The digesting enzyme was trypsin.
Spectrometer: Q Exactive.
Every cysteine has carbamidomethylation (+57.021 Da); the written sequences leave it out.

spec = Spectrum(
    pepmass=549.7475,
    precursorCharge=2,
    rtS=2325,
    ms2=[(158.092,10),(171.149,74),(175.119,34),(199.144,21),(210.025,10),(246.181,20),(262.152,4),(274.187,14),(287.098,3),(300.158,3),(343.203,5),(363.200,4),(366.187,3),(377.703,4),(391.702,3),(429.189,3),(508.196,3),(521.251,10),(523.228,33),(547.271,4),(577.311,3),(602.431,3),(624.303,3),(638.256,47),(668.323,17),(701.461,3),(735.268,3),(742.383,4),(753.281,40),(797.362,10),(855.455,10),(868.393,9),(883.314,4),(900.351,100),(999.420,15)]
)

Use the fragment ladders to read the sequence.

The precursor's neutral mass is 1097.480 Da, given m/z 549.7475 and charge 2+.

y ions: C-terminus first, starting mass water plus a proton (19.018):
y1 175.119: +156.101 = R
y2 262.152: +87.033 = S
y3 363.200: +101.048 = T
y4 523.228: +160.028 = C(+57.02)
y5 638.256: +115.028 = D
y6 753.281: +115.025 = D
y7 900.351: +147.070 = F
y8 999.420: +99.069 = V
Remaining mass between the last y ion and MH+: 99.07 = V

Peptide matched to the spectrum: VVFDDCTSR, computed mass 1097.481 Da.

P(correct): 99%
Fragment ions: {"900.35": "y7+", "171.15": "a2+", "638.26": "y5+", "753.28": "y6+", "175.12": "y1+", "523.23": "y4+", "199.14": "b2+", "999.42": "y8+", "158.09": "y1-NH3+", "363.20": "y3+", "262.15": "y2+", "735.27": "y6-H2O+"}